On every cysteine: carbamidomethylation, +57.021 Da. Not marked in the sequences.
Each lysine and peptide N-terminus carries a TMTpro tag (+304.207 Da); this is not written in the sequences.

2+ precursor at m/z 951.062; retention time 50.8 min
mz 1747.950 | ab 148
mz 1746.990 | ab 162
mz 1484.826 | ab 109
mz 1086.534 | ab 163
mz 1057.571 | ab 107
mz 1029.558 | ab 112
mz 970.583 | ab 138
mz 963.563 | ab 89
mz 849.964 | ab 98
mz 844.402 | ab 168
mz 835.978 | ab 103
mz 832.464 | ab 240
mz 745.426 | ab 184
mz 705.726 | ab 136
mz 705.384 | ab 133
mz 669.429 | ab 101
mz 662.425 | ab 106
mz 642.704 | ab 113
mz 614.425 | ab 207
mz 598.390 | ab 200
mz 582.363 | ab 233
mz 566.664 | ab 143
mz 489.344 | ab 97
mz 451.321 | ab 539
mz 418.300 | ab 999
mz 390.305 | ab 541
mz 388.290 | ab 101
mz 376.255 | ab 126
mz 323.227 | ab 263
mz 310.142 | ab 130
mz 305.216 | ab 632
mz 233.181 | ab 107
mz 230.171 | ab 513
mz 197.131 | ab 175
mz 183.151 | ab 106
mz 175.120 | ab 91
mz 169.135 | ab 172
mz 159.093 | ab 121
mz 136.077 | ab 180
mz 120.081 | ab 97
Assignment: LPVLENVSYMK [near certain, 99%]
Modified residues: only the fixed ones | Formula: C75[13C]14H147N15[15N]4O23S | Calculated monoisotopic mass: 1900.0989 Da | Intensity explained: 46% | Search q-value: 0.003 | Species: Mus musculus | Neutral mass: 1900.109 Da
Identified fragments: {"y_1 +K": 451.32, "y_2 +M": 582.36, "y_3 +Y": 745.43, "y_4 +S": 832.46, "b_1 +L": 418.30, "b_3 +PV": 614.43, "a_1": 390.31, "imm(Y)": 136.08, "intact tag": 305.22}

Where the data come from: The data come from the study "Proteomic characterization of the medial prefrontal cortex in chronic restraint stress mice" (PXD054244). Derived from Mus musculus. Proteolysis: trypsin. Mass spectrometer used: Orbitrap Fusion Lumos.